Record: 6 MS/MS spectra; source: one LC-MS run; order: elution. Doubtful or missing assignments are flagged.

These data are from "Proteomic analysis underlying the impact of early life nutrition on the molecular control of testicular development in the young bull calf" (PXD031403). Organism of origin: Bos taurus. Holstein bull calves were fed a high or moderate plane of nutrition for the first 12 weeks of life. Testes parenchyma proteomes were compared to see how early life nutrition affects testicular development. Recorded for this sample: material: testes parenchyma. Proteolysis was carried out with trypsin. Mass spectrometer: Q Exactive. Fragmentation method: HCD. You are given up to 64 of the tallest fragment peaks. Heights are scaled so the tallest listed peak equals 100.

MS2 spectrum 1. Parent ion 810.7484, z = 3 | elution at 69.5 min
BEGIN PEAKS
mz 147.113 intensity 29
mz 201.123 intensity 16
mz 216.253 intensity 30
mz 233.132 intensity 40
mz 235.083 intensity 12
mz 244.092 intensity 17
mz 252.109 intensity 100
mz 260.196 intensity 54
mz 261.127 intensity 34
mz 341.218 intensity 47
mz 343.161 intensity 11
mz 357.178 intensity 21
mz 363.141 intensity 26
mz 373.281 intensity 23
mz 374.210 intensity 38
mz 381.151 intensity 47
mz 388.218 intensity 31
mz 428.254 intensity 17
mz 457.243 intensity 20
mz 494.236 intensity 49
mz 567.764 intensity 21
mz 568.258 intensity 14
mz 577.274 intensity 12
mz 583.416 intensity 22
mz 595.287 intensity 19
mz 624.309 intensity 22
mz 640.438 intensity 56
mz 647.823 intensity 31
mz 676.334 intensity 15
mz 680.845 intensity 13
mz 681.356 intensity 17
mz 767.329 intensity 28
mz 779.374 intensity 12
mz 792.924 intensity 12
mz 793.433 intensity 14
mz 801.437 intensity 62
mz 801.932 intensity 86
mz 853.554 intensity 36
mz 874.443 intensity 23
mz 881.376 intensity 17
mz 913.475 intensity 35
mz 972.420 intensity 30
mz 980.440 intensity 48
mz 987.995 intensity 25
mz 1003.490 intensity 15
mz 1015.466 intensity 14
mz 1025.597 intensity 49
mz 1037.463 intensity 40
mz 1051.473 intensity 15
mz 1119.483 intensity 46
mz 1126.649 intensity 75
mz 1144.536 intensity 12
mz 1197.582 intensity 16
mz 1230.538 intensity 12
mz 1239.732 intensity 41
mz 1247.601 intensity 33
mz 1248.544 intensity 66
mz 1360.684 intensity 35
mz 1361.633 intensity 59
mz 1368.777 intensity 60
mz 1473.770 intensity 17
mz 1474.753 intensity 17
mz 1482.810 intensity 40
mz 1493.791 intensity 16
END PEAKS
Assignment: GEVGLP[Oxidation]GLSGPVGPP[Oxidation]GNP[Oxidation]GANGLP[Oxidation]GAK
Estimated probability: 35%
Neutral mass: 2429.223 Da
Assigned peaks:
BEGIN PEAKS
mz 147.113 intensity 29 = y1
mz 201.123 intensity 16 = y2-NH3
mz 216.253 intensity 30 = n/a
mz 233.132 intensity 40 = n/a
mz 235.083 intensity 12 = n/a
mz 244.092 intensity 17 = n/a
mz 252.109 intensity 100 = n/a
mz 260.196 intensity 54 = n/a
mz 261.127 intensity 34 = n/a
mz 341.218 intensity 47 = n/a
mz 343.161 intensity 11 = b4
mz 357.178 intensity 21 = n/a
mz 363.141 intensity 26 = n/a
mz 373.281 intensity 23 = n/a
mz 374.210 intensity 38 = n/a
mz 381.151 intensity 47 = n/a
mz 388.218 intensity 31 = y4
mz 428.254 intensity 17 = n/a
mz 457.243 intensity 20 = y10++
mz 494.236 intensity 49 = n/a
mz 567.764 intensity 21 = n/a
mz 568.258 intensity 14 = n/a
mz 577.274 intensity 12 = n/a
mz 583.416 intensity 22 = n/a
mz 595.287 intensity 19 = n/a
mz 624.309 intensity 22 = n/a
mz 640.438 intensity 56 = n/a
mz 647.823 intensity 31 = y14++
mz 676.334 intensity 15 = y15++
mz 680.845 intensity 13 = n/a
mz 681.356 intensity 17 = n/a
mz 767.329 intensity 28 = n/a
mz 779.374 intensity 12 = n/a
mz 792.924 intensity 12 = n/a
mz 793.433 intensity 14 = n/a
mz 801.437 intensity 62 = n/a
mz 801.932 intensity 86 = n/a
mz 853.554 intensity 36 = n/a
mz 874.443 intensity 23 = n/a
mz 881.376 intensity 17 = n/a
mz 913.475 intensity 35 = y10
mz 972.420 intensity 30 = n/a
mz 980.440 intensity 48 = n/a
mz 987.995 intensity 25 = y22++
mz 1003.490 intensity 15 = n/a
mz 1015.466 intensity 14 = n/a
mz 1025.597 intensity 49 = n/a
mz 1037.463 intensity 40 = n/a
mz 1051.473 intensity 15 = n/a
mz 1119.483 intensity 46 = n/a
mz 1126.649 intensity 75 = n/a
mz 1144.536 intensity 12 = n/a
mz 1197.582 intensity 16 = y13
mz 1230.538 intensity 12 = n/a
mz 1239.732 intensity 41 = n/a
mz 1247.601 intensity 33 = n/a
mz 1248.544 intensity 66 = n/a
mz 1360.684 intensity 35 = n/a
mz 1361.633 intensity 59 = n/a
mz 1368.777 intensity 60 = n/a
mz 1473.770 intensity 17 = n/a
mz 1474.753 intensity 17 = n/a
mz 1482.810 intensity 40 = n/a
mz 1493.791 intensity 16 = n/a
END PEAKS

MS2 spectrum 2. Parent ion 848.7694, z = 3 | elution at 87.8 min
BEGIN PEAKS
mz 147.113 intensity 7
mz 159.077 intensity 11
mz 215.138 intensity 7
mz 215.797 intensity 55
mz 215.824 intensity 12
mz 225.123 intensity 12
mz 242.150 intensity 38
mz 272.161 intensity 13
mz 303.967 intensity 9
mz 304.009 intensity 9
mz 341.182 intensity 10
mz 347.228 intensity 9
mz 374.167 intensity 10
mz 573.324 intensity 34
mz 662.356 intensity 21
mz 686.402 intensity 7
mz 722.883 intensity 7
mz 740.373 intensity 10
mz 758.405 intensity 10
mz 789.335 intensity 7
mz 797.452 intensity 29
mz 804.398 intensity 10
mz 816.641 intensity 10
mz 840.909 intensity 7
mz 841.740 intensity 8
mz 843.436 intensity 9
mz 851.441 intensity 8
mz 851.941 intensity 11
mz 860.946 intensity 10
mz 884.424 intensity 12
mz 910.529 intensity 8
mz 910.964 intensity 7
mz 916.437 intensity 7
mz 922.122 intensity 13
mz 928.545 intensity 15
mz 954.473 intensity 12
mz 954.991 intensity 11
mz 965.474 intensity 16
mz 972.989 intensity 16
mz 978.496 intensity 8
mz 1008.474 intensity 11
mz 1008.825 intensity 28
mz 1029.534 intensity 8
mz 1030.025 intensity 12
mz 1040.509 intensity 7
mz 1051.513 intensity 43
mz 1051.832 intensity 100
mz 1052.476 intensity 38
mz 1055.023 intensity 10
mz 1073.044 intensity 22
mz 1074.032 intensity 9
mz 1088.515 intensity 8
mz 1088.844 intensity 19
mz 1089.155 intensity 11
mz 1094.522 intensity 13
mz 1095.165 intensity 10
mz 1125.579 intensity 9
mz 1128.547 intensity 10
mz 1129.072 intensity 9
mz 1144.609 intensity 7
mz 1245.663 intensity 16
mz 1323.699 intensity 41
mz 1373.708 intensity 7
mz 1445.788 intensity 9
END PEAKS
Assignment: SALQSINEWAAQTTDGK[Carbamidomethyl]LPEVTK
Estimated probability: 75%
Neutral mass: 2543.286 Da
Assigned peaks:
BEGIN PEAKS
mz 147.113 intensity 7 = y1
mz 159.077 intensity 11 = b2
mz 215.138 intensity 7 = n/a
mz 215.797 intensity 55 = n/a
mz 215.824 intensity 12 = n/a
mz 225.123 intensity 12 = n/a
mz 242.150 intensity 38 = n/a
mz 272.161 intensity 13 = b3
mz 303.967 intensity 9 = n/a
mz 304.009 intensity 9 = n/a
mz 341.182 intensity 10 = n/a
mz 347.228 intensity 9 = y3
mz 374.167 intensity 10 = n/a
mz 573.324 intensity 34 = y5
mz 662.356 intensity 21 = n/a
mz 686.402 intensity 7 = y6
mz 722.883 intensity 7 = y13++
mz 740.373 intensity 10 = n/a
mz 758.405 intensity 10 = y14++
mz 789.335 intensity 7 = n/a
mz 797.452 intensity 29 = n/a
mz 804.398 intensity 10 = n/a
mz 816.641 intensity 10 = n/a
mz 840.909 intensity 7 = n/a
mz 841.740 intensity 8 = n/a
mz 843.436 intensity 9 = n/a
mz 851.441 intensity 8 = y15++
mz 851.941 intensity 11 = y15++ isotope
mz 860.946 intensity 10 = n/a
mz 884.424 intensity 12 = n/a
mz 910.529 intensity 8 = y8-H2O
mz 910.964 intensity 7 = n/a
mz 916.437 intensity 7 = n/a
mz 922.122 intensity 13 = n/a
mz 928.545 intensity 15 = y8
mz 954.473 intensity 12 = n/a
mz 954.991 intensity 11 = n/a
mz 965.474 intensity 16 = n/a
mz 972.989 intensity 16 = y17++
mz 978.496 intensity 8 = n/a
mz 1008.474 intensity 11 = n/a
mz 1008.825 intensity 28 = n/a
mz 1029.534 intensity 8 = y18++
mz 1030.025 intensity 12 = n/a
mz 1040.509 intensity 7 = n/a
mz 1051.513 intensity 43 = n/a
mz 1051.832 intensity 100 = n/a
mz 1052.476 intensity 38 = n/a
mz 1055.023 intensity 10 = n/a
mz 1073.044 intensity 22 = y19++
mz 1074.032 intensity 9 = n/a
mz 1088.515 intensity 8 = n/a
mz 1088.844 intensity 19 = n/a
mz 1089.155 intensity 11 = n/a
mz 1094.522 intensity 13 = n/a
mz 1095.165 intensity 10 = n/a
mz 1125.579 intensity 9 = n/a
mz 1128.547 intensity 10 = y20-NH3++
mz 1129.072 intensity 9 = n/a
mz 1144.609 intensity 7 = y10
mz 1245.663 intensity 16 = y11
mz 1323.699 intensity 41 = n/a
mz 1373.708 intensity 7 = y12
mz 1445.788 intensity 9 = n/a
END PEAKS

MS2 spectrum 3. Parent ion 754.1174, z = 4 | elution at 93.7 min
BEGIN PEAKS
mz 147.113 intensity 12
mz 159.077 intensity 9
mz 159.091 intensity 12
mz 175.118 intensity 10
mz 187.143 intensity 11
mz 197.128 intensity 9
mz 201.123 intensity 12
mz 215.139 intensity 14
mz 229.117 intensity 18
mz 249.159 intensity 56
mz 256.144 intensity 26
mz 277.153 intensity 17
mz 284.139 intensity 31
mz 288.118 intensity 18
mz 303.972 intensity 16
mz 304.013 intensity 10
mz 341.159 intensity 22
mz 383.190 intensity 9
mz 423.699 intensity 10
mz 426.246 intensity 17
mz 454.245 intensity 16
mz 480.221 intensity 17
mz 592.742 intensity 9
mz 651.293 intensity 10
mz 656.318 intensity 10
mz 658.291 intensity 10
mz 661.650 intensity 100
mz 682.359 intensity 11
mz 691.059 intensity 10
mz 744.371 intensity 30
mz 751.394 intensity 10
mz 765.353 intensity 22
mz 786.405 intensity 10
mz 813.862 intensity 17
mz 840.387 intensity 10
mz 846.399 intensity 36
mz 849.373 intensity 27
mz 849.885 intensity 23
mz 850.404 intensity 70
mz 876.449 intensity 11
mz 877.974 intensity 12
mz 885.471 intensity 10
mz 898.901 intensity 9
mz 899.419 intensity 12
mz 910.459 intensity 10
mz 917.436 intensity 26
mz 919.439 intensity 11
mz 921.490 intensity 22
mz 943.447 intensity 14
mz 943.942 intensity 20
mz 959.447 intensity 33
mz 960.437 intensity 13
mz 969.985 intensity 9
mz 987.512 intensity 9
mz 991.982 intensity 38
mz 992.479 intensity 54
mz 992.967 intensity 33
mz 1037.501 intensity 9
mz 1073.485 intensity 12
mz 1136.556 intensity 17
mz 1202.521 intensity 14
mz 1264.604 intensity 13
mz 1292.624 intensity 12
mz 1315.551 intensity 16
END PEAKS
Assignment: ESGGHHYVSM[Oxidation]TLPVDAVLSVAPEETWGK picked at isotope +1
Estimated probability: 85%
Molecular formula: C133H202N34O44S
Monoisotopic mass: 3011.4335 Da
Neutral mass: 3012.440 Da (M+1 peak)
Assigned peaks:
BEGIN PEAKS
mz 147.113 intensity 12 = y1
mz 159.077 intensity 9 = n/a
mz 159.091 intensity 12 = W immonium
mz 175.118 intensity 10 = n/a
mz 187.143 intensity 11 = n/a
mz 197.128 intensity 9 = n/a
mz 201.123 intensity 12 = n/a
mz 215.139 intensity 14 = n/a
mz 229.117 intensity 18 = n/a
mz 249.159 intensity 56 = n/a
mz 256.144 intensity 26 = n/a
mz 277.153 intensity 17 = n/a
mz 284.139 intensity 31 = n/a
mz 288.118 intensity 18 = n/a
mz 303.972 intensity 16 = n/a
mz 304.013 intensity 10 = n/a
mz 341.159 intensity 22 = n/a
mz 383.190 intensity 9 = n/a
mz 423.699 intensity 10 = y7++
mz 426.246 intensity 17 = n/a
mz 454.245 intensity 16 = n/a
mz 480.221 intensity 17 = n/a
mz 592.742 intensity 9 = b11-H2O++
mz 651.293 intensity 10 = n/a
mz 656.318 intensity 10 = n/a
mz 658.291 intensity 10 = b12++
mz 661.650 intensity 100 = n/a
mz 682.359 intensity 11 = n/a
mz 691.059 intensity 10 = n/a
mz 744.371 intensity 30 = n/a
mz 751.394 intensity 10 = y14++
mz 765.353 intensity 22 = n/a
mz 786.405 intensity 10 = n/a
mz 813.862 intensity 17 = b15++
mz 840.387 intensity 10 = b16-H2O++
mz 846.399 intensity 36 = y7
mz 849.373 intensity 27 = b16++
mz 849.885 intensity 23 = n/a
mz 850.404 intensity 70 = n/a
mz 876.449 intensity 11 = n/a
mz 877.974 intensity 12 = n/a
mz 885.471 intensity 10 = n/a
mz 898.901 intensity 9 = b17++
mz 899.419 intensity 12 = y8-H2O
mz 910.459 intensity 10 = n/a
mz 917.436 intensity 26 = y8
mz 919.439 intensity 11 = n/a
mz 921.490 intensity 22 = n/a
mz 943.447 intensity 14 = n/a
mz 943.942 intensity 20 = n/a
mz 959.447 intensity 33 = n/a
mz 960.437 intensity 13 = n/a
mz 969.985 intensity 9 = n/a
mz 987.512 intensity 9 = n/a
mz 991.982 intensity 38 = n/a
mz 992.479 intensity 54 = n/a
mz 992.967 intensity 33 = n/a
mz 1037.501 intensity 9 = n/a
mz 1073.485 intensity 12 = n/a
mz 1136.556 intensity 17 = n/a
mz 1202.521 intensity 14 = n/a
mz 1264.604 intensity 13 = y23-NH3++
mz 1292.624 intensity 12 = n/a
mz 1315.551 intensity 16 = b12
END PEAKS

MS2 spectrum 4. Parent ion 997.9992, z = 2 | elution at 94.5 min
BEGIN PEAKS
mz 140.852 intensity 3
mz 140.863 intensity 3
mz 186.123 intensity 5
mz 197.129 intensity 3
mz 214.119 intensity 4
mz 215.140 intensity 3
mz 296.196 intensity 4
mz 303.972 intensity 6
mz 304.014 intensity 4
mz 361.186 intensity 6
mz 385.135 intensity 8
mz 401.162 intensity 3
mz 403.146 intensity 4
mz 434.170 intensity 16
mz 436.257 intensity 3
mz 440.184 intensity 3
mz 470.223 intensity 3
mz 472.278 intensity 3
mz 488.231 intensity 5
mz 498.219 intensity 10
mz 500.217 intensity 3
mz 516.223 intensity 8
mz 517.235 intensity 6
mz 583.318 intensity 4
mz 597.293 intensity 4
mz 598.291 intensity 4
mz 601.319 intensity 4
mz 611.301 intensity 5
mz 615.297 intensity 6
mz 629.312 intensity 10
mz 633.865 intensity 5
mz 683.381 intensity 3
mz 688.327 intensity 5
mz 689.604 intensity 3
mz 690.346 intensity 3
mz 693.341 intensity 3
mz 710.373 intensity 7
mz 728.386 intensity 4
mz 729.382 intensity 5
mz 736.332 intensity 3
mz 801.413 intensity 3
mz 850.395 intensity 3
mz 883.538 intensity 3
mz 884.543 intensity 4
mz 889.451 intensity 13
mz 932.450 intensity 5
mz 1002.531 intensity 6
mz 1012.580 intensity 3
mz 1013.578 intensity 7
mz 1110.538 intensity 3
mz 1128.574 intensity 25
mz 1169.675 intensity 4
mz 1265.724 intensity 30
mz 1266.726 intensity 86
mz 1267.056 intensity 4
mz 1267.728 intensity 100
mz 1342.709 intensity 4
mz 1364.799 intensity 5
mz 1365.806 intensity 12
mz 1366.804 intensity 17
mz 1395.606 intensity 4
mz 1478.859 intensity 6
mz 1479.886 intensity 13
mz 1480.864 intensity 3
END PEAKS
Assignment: NVFYETLPVMIN[Deamidated]GNGPTK
Estimated probability: 30%
Alternative assignments: NVFYETLPVMINGN[Deamidated]GPTK (25%)
The doubt is over which residue is modified.
Neutral mass: 1993.984 Da
Assigned peaks (first sequence):
BEGIN PEAKS
mz 140.852 intensity 3 = n/a
mz 140.863 intensity 3 = n/a
mz 186.123 intensity 5 = a2
mz 197.129 intensity 3 = n/a
mz 214.119 intensity 4 = b2
mz 215.140 intensity 3 = n/a
mz 296.196 intensity 4 = n/a
mz 303.972 intensity 6 = n/a
mz 304.014 intensity 4 = n/a
mz 361.186 intensity 6 = b3
mz 385.135 intensity 8 = n/a
mz 401.162 intensity 3 = n/a
mz 403.146 intensity 4 = n/a
mz 434.170 intensity 16 = n/a
mz 436.257 intensity 3 = n/a
mz 440.184 intensity 3 = n/a
mz 470.223 intensity 3 = n/a
mz 472.278 intensity 3 = n/a
mz 488.231 intensity 5 = n/a
mz 498.219 intensity 10 = n/a
mz 500.217 intensity 3 = n/a
mz 516.223 intensity 8 = n/a
mz 517.235 intensity 6 = n/a
mz 583.318 intensity 4 = n/a
mz 597.293 intensity 4 = n/a
mz 598.291 intensity 4 = n/a
mz 601.319 intensity 4 = n/a
mz 611.301 intensity 5 = n/a
mz 615.297 intensity 6 = n/a
mz 629.312 intensity 10 = n/a
mz 633.865 intensity 5 = n/a
mz 683.381 intensity 3 = n/a
mz 688.327 intensity 5 = y7
mz 689.604 intensity 3 = n/a
mz 690.346 intensity 3 = n/a
mz 693.341 intensity 3 = n/a
mz 710.373 intensity 7 = n/a
mz 728.386 intensity 4 = n/a
mz 729.382 intensity 5 = n/a
mz 736.332 intensity 3 = b6-H2O
mz 801.413 intensity 3 = y8
mz 850.395 intensity 3 = b7-NH3
mz 883.538 intensity 3 = n/a
mz 884.543 intensity 4 = n/a
mz 889.451 intensity 13 = n/a
mz 932.450 intensity 5 = y9
mz 1002.531 intensity 6 = n/a
mz 1012.580 intensity 3 = n/a
mz 1013.578 intensity 7 = n/a
mz 1110.538 intensity 3 = n/a
mz 1128.574 intensity 25 = y11
mz 1169.675 intensity 4 = n/a
mz 1265.724 intensity 30 = n/a
mz 1266.726 intensity 86 = n/a
mz 1267.056 intensity 4 = n/a
mz 1267.728 intensity 100 = n/a
mz 1342.709 intensity 4 = y13
mz 1364.799 intensity 5 = n/a
mz 1365.806 intensity 12 = n/a
mz 1366.804 intensity 17 = n/a
mz 1395.606 intensity 4 = n/a
mz 1478.859 intensity 6 = n/a
mz 1479.886 intensity 13 = n/a
mz 1480.864 intensity 3 = n/a
END PEAKS

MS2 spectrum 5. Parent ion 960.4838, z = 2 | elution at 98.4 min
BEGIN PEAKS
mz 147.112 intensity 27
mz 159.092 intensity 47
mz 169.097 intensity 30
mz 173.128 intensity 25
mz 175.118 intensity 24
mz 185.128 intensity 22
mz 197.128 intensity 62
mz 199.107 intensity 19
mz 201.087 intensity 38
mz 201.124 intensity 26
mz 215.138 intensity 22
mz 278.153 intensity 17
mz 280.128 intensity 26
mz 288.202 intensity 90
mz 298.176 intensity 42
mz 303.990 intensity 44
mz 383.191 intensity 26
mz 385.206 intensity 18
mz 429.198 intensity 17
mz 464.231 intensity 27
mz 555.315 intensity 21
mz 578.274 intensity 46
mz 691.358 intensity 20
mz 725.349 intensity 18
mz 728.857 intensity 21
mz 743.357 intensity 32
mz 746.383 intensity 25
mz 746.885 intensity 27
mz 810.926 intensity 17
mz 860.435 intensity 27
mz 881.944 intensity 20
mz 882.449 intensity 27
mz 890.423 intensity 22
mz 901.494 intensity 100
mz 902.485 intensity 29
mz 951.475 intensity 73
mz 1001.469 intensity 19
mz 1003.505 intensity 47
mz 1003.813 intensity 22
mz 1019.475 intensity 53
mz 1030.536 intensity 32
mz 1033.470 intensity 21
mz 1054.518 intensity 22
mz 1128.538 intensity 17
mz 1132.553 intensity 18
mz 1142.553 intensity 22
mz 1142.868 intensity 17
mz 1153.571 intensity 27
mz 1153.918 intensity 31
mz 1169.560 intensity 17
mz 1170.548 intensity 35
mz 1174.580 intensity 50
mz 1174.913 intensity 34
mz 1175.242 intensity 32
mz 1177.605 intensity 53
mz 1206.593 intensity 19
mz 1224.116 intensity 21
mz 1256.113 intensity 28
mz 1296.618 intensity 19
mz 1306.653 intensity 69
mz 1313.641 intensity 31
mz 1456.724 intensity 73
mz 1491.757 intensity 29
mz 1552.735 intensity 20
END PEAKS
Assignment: EAVEK[Carbamidomethyl]EFEPLLNWMK
Estimated probability: 75%
Neutral mass: 1918.953 Da
Assigned peaks:
BEGIN PEAKS
mz 147.112 intensity 27 = y1
mz 159.092 intensity 47 = W immonium
mz 169.097 intensity 30 = n/a
mz 173.128 intensity 25 = n/a
mz 175.118 intensity 24 = n/a
mz 185.128 intensity 22 = n/a
mz 197.128 intensity 62 = n/a
mz 199.107 intensity 19 = n/a
mz 201.087 intensity 38 = b2
mz 201.124 intensity 26 = n/a
mz 215.138 intensity 22 = n/a
mz 278.153 intensity 17 = y2
mz 280.128 intensity 26 = n/a
mz 288.202 intensity 90 = n/a
mz 298.176 intensity 42 = n/a
mz 303.990 intensity 44 = n/a
mz 383.191 intensity 26 = n/a
mz 385.206 intensity 18 = n/a
mz 429.198 intensity 17 = b4
mz 464.231 intensity 27 = y3
mz 555.315 intensity 21 = n/a
mz 578.274 intensity 46 = y4
mz 691.358 intensity 20 = y5
mz 725.349 intensity 18 = b6-H2O
mz 728.857 intensity 21 = b12++
mz 743.357 intensity 32 = b6
mz 746.383 intensity 25 = y11++
mz 746.885 intensity 27 = y11++ isotope
mz 810.926 intensity 17 = n/a
mz 860.435 intensity 27 = y13++
mz 881.944 intensity 20 = n/a
mz 882.449 intensity 27 = n/a
mz 890.423 intensity 22 = b7
mz 901.494 intensity 100 = y7
mz 902.485 intensity 29 = n/a
mz 951.475 intensity 73 = parent-H2O++
mz 1001.469 intensity 19 = b8-H2O
mz 1003.505 intensity 47 = n/a
mz 1003.813 intensity 22 = n/a
mz 1019.475 intensity 53 = b8
mz 1030.536 intensity 32 = y8
mz 1033.470 intensity 21 = n/a
mz 1054.518 intensity 22 = n/a
mz 1128.538 intensity 17 = n/a
mz 1132.553 intensity 18 = n/a
mz 1142.553 intensity 22 = n/a
mz 1142.868 intensity 17 = n/a
mz 1153.571 intensity 27 = n/a
mz 1153.918 intensity 31 = n/a
mz 1169.560 intensity 17 = n/a
mz 1170.548 intensity 35 = n/a
mz 1174.580 intensity 50 = n/a
mz 1174.913 intensity 34 = n/a
mz 1175.242 intensity 32 = n/a
mz 1177.605 intensity 53 = y9
mz 1206.593 intensity 19 = n/a
mz 1224.116 intensity 21 = n/a
mz 1256.113 intensity 28 = n/a
mz 1296.618 intensity 19 = n/a
mz 1306.653 intensity 69 = y10
mz 1313.641 intensity 31 = n/a
mz 1456.724 intensity 73 = b12
mz 1491.757 intensity 29 = y11
mz 1552.735 intensity 20 = n/a
END PEAKS

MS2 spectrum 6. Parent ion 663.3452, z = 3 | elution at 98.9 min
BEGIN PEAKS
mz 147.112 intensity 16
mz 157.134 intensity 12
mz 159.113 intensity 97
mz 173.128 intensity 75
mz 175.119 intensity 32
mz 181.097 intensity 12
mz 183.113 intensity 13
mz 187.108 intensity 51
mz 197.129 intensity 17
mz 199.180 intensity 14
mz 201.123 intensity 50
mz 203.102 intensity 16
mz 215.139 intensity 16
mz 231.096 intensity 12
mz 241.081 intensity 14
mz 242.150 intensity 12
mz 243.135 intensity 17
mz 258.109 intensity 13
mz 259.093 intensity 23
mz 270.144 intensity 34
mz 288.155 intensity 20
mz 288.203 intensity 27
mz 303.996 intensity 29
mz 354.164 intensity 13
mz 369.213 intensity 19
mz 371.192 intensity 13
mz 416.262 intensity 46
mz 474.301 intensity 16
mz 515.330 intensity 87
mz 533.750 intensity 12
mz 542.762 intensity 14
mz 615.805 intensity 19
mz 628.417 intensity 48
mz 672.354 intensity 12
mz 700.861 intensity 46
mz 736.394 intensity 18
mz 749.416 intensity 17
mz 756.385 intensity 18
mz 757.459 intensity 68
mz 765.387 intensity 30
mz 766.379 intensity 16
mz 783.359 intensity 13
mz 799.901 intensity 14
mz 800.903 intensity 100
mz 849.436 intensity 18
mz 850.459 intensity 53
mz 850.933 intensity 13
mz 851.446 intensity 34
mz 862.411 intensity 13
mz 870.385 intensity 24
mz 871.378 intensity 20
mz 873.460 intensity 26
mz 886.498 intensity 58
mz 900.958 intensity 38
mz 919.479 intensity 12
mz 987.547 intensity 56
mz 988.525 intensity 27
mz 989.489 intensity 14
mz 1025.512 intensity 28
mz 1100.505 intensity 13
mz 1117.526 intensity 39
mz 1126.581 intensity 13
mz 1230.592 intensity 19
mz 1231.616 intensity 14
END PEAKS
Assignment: SVTVAEGLIEDHFDVTVR picked at isotope +1
Estimated probability: 99%
Molecular formula: C87H139N23O30
Monoisotopic mass: 1986.0058 Da
Neutral mass: 1987.014 Da (M+1 peak)
Assigned peaks:
BEGIN PEAKS
mz 147.112 intensity 16 = n/a
mz 157.134 intensity 12 = n/a
mz 159.113 intensity 97 = a2
mz 173.128 intensity 75 = n/a
mz 175.119 intensity 32 = y1
mz 181.097 intensity 12 = n/a
mz 183.113 intensity 13 = n/a
mz 187.108 intensity 51 = b2
mz 197.129 intensity 17 = n/a
mz 199.180 intensity 14 = n/a
mz 201.123 intensity 50 = n/a
mz 203.102 intensity 16 = n/a
mz 215.139 intensity 16 = n/a
mz 231.096 intensity 12 = n/a
mz 241.081 intensity 14 = n/a
mz 242.150 intensity 12 = n/a
mz 243.135 intensity 17 = n/a
mz 258.109 intensity 13 = internal-AEG
mz 259.093 intensity 23 = n/a
mz 270.144 intensity 34 = b3-H2O
mz 288.155 intensity 20 = b3
mz 288.203 intensity 27 = n/a
mz 303.996 intensity 29 = n/a
mz 354.164 intensity 13 = n/a
mz 369.213 intensity 19 = b4-H2O
mz 371.192 intensity 13 = internal-AEGL
mz 416.262 intensity 46 = n/a
mz 474.301 intensity 16 = y4
mz 515.330 intensity 87 = n/a
mz 533.750 intensity 12 = n/a
mz 542.762 intensity 14 = n/a
mz 615.805 intensity 19 = y10++
mz 628.417 intensity 48 = n/a
mz 672.354 intensity 12 = y11++
mz 700.861 intensity 46 = y12++
mz 736.394 intensity 18 = y6
mz 749.416 intensity 17 = n/a
mz 756.385 intensity 18 = y13-H2O++
mz 757.459 intensity 68 = n/a
mz 765.387 intensity 30 = y13++
mz 766.379 intensity 16 = n/a
mz 783.359 intensity 13 = n/a
mz 799.901 intensity 14 = n/a
mz 800.903 intensity 100 = y14++
mz 849.436 intensity 18 = n/a
mz 850.459 intensity 53 = n/a
mz 850.933 intensity 13 = n/a
mz 851.446 intensity 34 = n/a
mz 862.411 intensity 13 = n/a
mz 870.385 intensity 24 = n/a
mz 871.378 intensity 20 = n/a
mz 873.460 intensity 26 = y7
mz 886.498 intensity 58 = n/a
mz 900.958 intensity 38 = y16++
mz 919.479 intensity 12 = n/a
mz 987.547 intensity 56 = n/a
mz 988.525 intensity 27 = n/a
mz 989.489 intensity 14 = n/a
mz 1025.512 intensity 28 = n/a
mz 1100.505 intensity 13 = y9-NH3
mz 1117.526 intensity 39 = y9
mz 1126.581 intensity 13 = n/a
mz 1230.592 intensity 19 = y10
mz 1231.616 intensity 14 = n/a
END PEAKS